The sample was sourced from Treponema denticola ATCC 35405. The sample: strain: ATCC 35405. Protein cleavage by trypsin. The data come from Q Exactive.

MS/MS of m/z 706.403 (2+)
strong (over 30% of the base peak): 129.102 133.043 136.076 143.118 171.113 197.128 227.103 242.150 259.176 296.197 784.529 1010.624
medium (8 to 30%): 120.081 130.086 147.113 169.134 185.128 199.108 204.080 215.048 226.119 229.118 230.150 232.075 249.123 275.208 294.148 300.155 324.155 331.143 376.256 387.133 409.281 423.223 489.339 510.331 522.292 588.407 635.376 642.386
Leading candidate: GLAC[Carbamidomethyl]PEPVVLTKK
P(correct): 99%
Not ruled out: nothing close
Chemical formula: C63H110N16O18S
Theoretical neutral mass: 1410.7905 Da
Organism: Treponema denticola
Measured neutral mass: 1410.791 Da
Stretches of unproven order: G1-L2, P5-E6, P7-V8
Fragment assignments: b(2) (171.113) | y(9) (1010.624) | a(2) (143.118) | y(7) (784.529) | C(cam) immonium (133.043) | b(3) (242.150) | y(1)-H2O (129.102) | int PVV (296.197) | int PE (227.103) | int PV (197.128) | y(1) (147.113) | int PEPVV (522.292) | y(4) (489.339) | int PEPV (423.223) | int TK (230.150) | int PVVL (409.281) | y(3) (376.256) | y(5) (588.407) | int C[Carbamidomethyl]PE (387.133) | int PE-CO (199.108) | int PV-CO (169.134) | int PEPVVL (635.376) | y(1)-NH3 (130.086) | int AC[Carbamidomethyl] (232.075) | int AC[Carbamidomethyl]-CO (204.080) | y(2) (275.208) | int PVVLT (510.331) | int LA (185.128) | int PEP (324.155)